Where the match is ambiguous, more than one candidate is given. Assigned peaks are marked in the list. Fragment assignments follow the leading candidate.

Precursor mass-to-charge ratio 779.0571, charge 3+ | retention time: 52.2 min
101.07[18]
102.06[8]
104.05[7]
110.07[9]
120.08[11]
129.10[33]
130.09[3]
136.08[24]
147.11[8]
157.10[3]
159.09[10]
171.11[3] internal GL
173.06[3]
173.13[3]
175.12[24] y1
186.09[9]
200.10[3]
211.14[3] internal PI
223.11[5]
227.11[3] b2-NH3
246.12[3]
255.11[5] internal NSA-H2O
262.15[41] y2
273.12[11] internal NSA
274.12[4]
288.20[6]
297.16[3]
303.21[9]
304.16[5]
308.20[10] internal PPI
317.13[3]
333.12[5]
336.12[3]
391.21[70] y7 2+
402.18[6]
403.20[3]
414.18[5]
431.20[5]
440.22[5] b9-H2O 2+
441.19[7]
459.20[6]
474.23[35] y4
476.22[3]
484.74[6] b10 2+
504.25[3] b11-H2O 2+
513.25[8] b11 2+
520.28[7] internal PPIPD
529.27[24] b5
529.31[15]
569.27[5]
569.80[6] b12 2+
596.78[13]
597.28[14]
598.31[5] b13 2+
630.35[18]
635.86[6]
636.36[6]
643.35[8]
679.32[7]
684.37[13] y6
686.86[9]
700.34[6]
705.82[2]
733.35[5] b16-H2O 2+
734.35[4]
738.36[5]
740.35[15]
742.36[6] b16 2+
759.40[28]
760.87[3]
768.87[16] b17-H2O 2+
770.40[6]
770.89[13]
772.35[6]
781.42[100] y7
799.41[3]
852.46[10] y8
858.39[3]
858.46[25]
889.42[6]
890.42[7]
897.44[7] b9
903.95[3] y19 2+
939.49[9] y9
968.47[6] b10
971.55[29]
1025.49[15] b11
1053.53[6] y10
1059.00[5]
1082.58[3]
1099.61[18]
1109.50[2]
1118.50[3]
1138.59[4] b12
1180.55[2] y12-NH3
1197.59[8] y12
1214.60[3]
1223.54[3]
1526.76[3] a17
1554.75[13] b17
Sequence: SRSPTPPSSAGLGSNSAPPIPDSR (confidence 99%)
Mods: none
Calculated mass: 2334.1564 Da
Mass error: -3.0 ppm
Cleavages seen: 14 of 23
Species: Homo sapiens

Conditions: The material is from Homo sapiens. Conditions of this sample: method: strong cation exchange fractionation; extract: strong cation exchange peptide fraction; fraction: SCX fraction 5. Protease for the digest: trypsin. Spectra were acquired by HCD fragmentation.